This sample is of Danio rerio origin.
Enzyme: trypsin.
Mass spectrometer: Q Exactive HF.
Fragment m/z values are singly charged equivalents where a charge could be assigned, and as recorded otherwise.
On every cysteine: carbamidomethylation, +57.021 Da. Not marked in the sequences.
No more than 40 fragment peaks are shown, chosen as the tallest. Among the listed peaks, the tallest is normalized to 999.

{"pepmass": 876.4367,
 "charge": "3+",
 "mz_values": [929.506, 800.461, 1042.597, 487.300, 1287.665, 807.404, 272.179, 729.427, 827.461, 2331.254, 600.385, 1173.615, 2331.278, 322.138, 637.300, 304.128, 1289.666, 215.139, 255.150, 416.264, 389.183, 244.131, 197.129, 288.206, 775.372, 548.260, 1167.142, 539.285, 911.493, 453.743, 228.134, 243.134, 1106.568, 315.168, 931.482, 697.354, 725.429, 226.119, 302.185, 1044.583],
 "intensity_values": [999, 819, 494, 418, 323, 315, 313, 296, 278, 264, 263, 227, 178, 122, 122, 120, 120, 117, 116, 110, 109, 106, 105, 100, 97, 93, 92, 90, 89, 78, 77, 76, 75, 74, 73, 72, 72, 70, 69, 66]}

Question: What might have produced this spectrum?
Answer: {"YSAMLAGYQNQINMLEAELAQLR": "99%"}

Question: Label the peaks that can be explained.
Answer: 288.21 is y2, 416.26 is y3, 487.30 is y4, 600.39 is y5, 729.43 is y6, 800.46 is y7, 929.51 is y8, 1042.60 is y9, 1173.62 is y10, 1287.67 is y11, 322.14 is b3, 637.30 is b6, 911.49 is y8-H2O, 304.13 is b3-H2O, 548.26 is b5-H2O, 215.14 is LE-CO internal, 228.13 is IN internal, 243.13 is LE internal

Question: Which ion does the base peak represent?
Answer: m/z 929.506 is due to y8, that is, the last 8 residues (EAELAQLR), charge 1+.

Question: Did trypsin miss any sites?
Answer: Count: 0.